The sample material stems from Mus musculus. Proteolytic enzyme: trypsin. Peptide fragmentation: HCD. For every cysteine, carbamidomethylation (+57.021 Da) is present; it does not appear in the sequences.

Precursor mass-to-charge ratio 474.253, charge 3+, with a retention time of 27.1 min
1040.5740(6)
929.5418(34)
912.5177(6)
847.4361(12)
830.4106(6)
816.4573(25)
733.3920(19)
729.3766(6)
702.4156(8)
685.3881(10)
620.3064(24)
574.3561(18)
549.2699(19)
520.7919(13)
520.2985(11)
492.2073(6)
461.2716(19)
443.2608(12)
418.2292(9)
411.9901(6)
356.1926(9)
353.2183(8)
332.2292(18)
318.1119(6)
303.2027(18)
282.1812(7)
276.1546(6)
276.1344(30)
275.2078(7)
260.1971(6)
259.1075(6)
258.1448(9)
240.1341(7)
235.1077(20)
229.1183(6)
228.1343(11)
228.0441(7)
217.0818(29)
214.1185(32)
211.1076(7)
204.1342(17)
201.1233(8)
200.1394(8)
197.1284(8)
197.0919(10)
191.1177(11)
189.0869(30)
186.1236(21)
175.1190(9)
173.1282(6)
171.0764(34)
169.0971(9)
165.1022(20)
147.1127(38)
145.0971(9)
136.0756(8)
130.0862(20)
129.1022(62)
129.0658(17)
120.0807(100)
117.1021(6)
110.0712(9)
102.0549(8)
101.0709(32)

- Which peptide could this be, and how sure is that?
  TDFQLNQLEGKK
Posterior probability: 0.99

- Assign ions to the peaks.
  m/z 147.11: y1
m/z 275.21: y2
m/z 332.23: y3
m/z 461.27: y4
m/z 574.36: y5
m/z 702.42: y6
m/z 816.46: y7
m/z 929.54: y8
m/z 217.08: b2
m/z 492.21: b4
m/z 129.10: y1-H2O
m/z 130.09: y1-NH3
m/z 443.26: y4-H2O
m/z 685.39: y6-NH3
m/z 912.52: y8-NH3
m/z 1040.57: y9-NH3
m/z 520.30: y9-H2O 2+
m/z 520.79: y9-NH3 2+
m/z 189.09: a2
m/z 186.12: internal-GK
m/z 200.14: internal-LN-CO
m/z 228.13: internal-LN
m/z 276.13: internal-FQ
m/z 356.19: internal-QLN
m/z 101.07: Q immonium
m/z 102.05: E immonium
m/z 120.08: F immonium